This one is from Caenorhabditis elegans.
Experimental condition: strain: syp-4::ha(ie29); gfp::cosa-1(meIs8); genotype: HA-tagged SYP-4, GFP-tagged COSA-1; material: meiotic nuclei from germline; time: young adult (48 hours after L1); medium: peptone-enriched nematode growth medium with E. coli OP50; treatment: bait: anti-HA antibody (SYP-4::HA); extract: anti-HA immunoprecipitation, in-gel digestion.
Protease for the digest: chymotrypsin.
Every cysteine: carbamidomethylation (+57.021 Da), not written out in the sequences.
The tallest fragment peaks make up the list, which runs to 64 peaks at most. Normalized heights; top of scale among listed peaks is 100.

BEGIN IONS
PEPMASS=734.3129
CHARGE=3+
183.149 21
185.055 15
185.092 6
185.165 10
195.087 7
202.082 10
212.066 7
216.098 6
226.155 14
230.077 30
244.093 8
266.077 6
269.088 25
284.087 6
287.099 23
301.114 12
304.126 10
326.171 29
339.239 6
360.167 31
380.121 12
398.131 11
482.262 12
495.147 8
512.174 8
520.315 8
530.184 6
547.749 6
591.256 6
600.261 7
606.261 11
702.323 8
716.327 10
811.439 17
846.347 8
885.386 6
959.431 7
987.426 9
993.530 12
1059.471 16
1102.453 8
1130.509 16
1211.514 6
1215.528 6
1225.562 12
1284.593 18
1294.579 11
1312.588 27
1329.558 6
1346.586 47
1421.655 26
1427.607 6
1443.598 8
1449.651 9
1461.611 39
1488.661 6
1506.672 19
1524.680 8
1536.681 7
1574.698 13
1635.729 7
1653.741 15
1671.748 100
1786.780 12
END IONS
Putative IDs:
  DNGQDPLDSEAGRGGGGGGGSHGF (0.90)
Molecular formula: C87H129N31O37
Explained intensity: 55%
Neutral mass: 2199.917 Da
Residues the ladder does not order: D1-N2, S9-E10, G12-R13, G14-S21, H22-F24
Peak labels: 1671.748 = y19, 1346.586 = y16, 1461.611 = y17, 360.167 = y3, 230.077 = b2, 326.171 = DPL internal, 269.088 = b3-H2O, 287.099 = b3, 1059.471 = y13, 1130.509 = y14, 1653.741 = y19-H2O, 1574.698 = y18, 301.114 = GQD internal, 1786.780 = y20, 398.131 = b4-NH3, 202.082 = a2, 846.347 = y11, 512.174 = b5-H2O, 244.093 = QD internal, 1443.598 = y17-H2O, 195.087 = HG internal, 212.066 = b2-H2O, 1329.558 = y16-NH3, 530.184 = b5, 216.098 = QD-CO internal